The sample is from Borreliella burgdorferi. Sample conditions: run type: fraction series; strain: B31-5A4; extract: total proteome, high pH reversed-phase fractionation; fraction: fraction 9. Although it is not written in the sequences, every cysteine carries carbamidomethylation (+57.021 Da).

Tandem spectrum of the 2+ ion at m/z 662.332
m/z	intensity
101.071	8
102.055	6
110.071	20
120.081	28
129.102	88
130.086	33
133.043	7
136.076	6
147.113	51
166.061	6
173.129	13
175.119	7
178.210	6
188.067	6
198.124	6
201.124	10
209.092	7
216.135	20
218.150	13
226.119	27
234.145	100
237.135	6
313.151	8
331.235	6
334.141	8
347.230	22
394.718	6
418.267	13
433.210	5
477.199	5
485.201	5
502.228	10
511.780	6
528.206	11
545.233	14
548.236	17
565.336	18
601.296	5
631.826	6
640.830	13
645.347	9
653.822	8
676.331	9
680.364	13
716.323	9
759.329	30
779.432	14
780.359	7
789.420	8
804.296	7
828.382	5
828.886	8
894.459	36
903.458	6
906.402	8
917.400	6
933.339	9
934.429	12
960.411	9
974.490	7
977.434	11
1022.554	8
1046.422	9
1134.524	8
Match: (+42.01)-GSN(+0.98)KDVDFAISK
ID confidence: strong, 90%
Also possible: -
Mods: acetylation on the N-terminus and deamidation on N3
Elemental formula: C57H90N14O22
Explained intensity: 54%
Bond coverage: 9 of 11
Observed mass: 1322.649 Da
Order not shown by the fragments: G1-N3
Peak identities:
101.071	8	unassigned
102.055	6	unassigned
110.071	20	unassigned
120.081	28	imm F
129.102	88	y1-H2O
130.086	33	y1-NH3
133.043	7	unassigned
136.076	6	unassigned
147.113	51	y1
166.061	6	unassigned
173.129	13	internal IS-CO
175.119	7	unassigned
178.210	6	unassigned
188.067	6	unassigned
198.124	6	unassigned
201.124	10	internal IS
209.092	7	unassigned
216.135	20	y2-H2O
218.150	13	unassigned
226.119	27	unassigned
234.145	100	y2
237.135	6	unassigned
313.151	8	unassigned
331.235	6	unassigned
334.141	8	internal DFA
347.230	22	y3
394.718	6	unassigned
418.267	13	y4
433.210	5	internal VDFA
477.199	5	internal DVDF
485.201	5	unassigned
502.228	10	unassigned
511.780	6	y9^2+
528.206	11	unassigned
545.233	14	unassigned
548.236	17	unassigned
565.336	18	y5
601.296	5	unassigned
631.826	6	unassigned
640.830	13	unassigned
645.347	9	unassigned
653.822	8	unassigned
676.331	9	unassigned
680.364	13	y6
716.323	9	unassigned
759.329	30	unassigned
779.432	14	y7
780.359	7	unassigned
789.420	8	unassigned
804.296	7	unassigned
828.382	5	unassigned
828.886	8	unassigned
894.459	36	y8
903.458	6	unassigned
906.402	8	unassigned
917.400	6	unassigned
933.339	9	unassigned
934.429	12	unassigned
960.411	9	unassigned
974.490	7	unassigned
977.434	11	unassigned
1022.554	8	y9
1046.422	9	unassigned
1134.524	8	unassigned